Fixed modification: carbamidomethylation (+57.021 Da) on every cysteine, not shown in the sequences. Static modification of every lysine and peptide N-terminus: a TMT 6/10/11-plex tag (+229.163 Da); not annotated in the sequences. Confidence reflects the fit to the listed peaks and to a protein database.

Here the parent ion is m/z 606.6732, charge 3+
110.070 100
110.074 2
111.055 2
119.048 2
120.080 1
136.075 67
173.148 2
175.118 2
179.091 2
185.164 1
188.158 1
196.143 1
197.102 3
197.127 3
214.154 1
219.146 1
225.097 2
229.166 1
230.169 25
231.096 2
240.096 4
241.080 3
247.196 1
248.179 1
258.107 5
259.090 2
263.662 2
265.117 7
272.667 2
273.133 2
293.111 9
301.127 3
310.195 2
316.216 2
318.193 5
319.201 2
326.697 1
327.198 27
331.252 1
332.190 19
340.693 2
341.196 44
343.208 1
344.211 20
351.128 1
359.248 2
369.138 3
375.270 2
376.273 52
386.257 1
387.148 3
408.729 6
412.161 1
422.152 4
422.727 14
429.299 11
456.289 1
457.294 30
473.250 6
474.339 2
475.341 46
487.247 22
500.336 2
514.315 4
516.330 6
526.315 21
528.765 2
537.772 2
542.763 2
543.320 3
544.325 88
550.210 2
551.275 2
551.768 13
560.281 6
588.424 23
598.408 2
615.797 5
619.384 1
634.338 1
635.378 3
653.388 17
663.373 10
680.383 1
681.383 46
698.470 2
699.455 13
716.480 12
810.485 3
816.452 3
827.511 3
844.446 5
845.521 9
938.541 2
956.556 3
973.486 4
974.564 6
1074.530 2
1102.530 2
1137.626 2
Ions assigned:
y1: 376.273
y2: 475.341
y3: 588.424
y4: 716.480
y5: 845.521
y6: 974.564
y7: 1137.626
b1: 344.211
b2: 457.294
b3: 544.325
b4: 681.383
b4^2: 341.196
b5: 844.446
b5^2: 422.727
b6: 973.486
b6^2: 487.247
b7: 1102.530
b7^2: 551.768
b8^2: 615.797
y1-NH3: 359.248
y4-H2O: 698.470
y4-NH3: 699.455
y5-H2O: 827.511
y6-H2O: 956.556
b3-H2O: 526.315
b4-H2O: 663.373
b4-H2O^2: 332.190
b7-H2O^2: 542.763
a1: 316.216
a2: 429.299
a3: 516.330
a4: 653.388
a5: 816.452
a7: 1074.530
internal-SH-CO: 197.102
internal-SH: 225.097
internal-EE-CO: 231.096
internal-EQ-H2O: 240.096
internal-EE-H2O: 241.080
internal-EQ: 258.107
internal-EE: 259.090
internal-YE-CO: 265.117
internal-HY-CO: 273.133
internal-YE: 293.111
internal-HY: 301.127
internal-EEQ-H2O: 369.138
internal-EEQ: 387.148
internal-YEE: 422.152
internal-YEEQ: 550.210
imm(H): 110.070
imm(Y): 136.075
tag ion: 230.169
Candidate: NISHYEEQLVK
Confidence in the match: 99%
Alternatives: -
Cleavages seen: 10 of 10
Neutral mass: 1816.998 Da
Residues whose order the peaks leave open: none

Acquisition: Protease: trypsin. Method used for fragmentation: HCD.